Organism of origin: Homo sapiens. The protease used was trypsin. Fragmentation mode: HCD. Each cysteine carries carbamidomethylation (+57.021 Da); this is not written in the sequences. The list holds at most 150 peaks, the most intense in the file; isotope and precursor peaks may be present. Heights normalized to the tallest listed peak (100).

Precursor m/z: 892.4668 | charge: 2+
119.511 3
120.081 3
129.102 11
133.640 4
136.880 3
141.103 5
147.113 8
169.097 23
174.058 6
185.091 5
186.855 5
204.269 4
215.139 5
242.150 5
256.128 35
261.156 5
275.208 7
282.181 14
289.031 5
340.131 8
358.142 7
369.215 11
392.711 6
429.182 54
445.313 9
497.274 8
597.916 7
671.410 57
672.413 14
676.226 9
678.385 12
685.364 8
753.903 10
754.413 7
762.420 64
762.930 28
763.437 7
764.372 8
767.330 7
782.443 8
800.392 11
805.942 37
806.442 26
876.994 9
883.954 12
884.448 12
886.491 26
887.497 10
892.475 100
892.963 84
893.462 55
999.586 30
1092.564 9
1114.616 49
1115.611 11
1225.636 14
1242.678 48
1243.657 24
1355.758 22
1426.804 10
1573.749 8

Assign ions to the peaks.
147.113: y1, 275.208: y2, 445.313: y4, 671.410: y6, 886.491: y8, 999.586: y9, 1114.616: y10, 1242.678: y11, 1355.758: y12, 678.385: y12(2+), 1426.804: y13, 762.420: y14(2+), 805.942: y15(2+), 174.058: b1, 358.142: b3, 429.182: b4, 129.102: y1-H2O, 782.443: y7-NH3, 1225.636: y11-NH3, 753.903: y14-NH3(2+), 340.131: b3-H2O, 767.330: b7-H2O, 883.954: prec-NH3(2+), 141.103: internal PA-CO, 169.097: internal PA, 185.091: internal SP, 242.150: internal LQ, 256.128: internal SPA, 282.181: internal PAL, 369.215: internal SPAL, 672.413: y6 isotope, 806.442: y15(2+) isotope, 884.448: prec-NH3(2+) isotope, 887.497: y8 isotope, 1115.611: y10 isotope

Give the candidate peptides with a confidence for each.
(ac)-MSPALQDLSQPEGLKK, 99%

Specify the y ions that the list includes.
y1, y2, y4, y6, y8, y9, y10, y11, y12, y13, y14 and y15.